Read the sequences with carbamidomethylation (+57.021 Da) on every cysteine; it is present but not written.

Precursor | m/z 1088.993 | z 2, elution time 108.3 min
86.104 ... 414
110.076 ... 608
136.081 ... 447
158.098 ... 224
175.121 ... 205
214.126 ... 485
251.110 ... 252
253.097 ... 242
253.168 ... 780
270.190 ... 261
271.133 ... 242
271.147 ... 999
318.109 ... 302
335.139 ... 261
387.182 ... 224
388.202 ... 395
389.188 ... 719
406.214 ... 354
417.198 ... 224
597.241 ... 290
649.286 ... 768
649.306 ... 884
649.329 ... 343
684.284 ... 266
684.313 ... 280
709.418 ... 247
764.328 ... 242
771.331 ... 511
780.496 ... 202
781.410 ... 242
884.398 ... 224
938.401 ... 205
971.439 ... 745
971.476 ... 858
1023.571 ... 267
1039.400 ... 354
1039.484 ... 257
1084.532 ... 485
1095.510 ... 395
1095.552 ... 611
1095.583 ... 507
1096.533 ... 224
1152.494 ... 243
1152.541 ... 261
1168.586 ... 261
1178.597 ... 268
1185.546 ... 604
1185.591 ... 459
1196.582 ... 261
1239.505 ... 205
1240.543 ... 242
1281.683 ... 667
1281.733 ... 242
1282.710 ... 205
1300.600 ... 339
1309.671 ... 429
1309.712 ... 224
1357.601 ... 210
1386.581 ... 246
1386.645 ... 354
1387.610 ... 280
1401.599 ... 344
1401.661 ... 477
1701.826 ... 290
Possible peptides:
* VNGYINDTDTISLSYNMTR (high, 99%)
PTMs: none; Share of listed intensity explained: 30%; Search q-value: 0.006; Neutral mass: 2175.971 Da
Matched peaks: [(158.098, "y1-NH3"), (175.121, "y1"), (214.126, "b2"), (271.147, "b3"), (335.139, "internal NGY"), (389.188, "y3-H2O"), (417.198, "internal DTIS"), (684.313, "y5"), (771.331, "y6"), (884.398, "y7"), (971.476, "y8"), (1039.484, "y18++"), (1084.532, "y9"), (1168.586, "y10-NH3"), (1185.591, "y10"), (1300.600, "y11"), (1401.661, "y12")]

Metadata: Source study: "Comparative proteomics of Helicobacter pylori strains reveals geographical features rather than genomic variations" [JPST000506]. Recorded for this sample: organism: Helicobacter pylori. Protease: trypsin.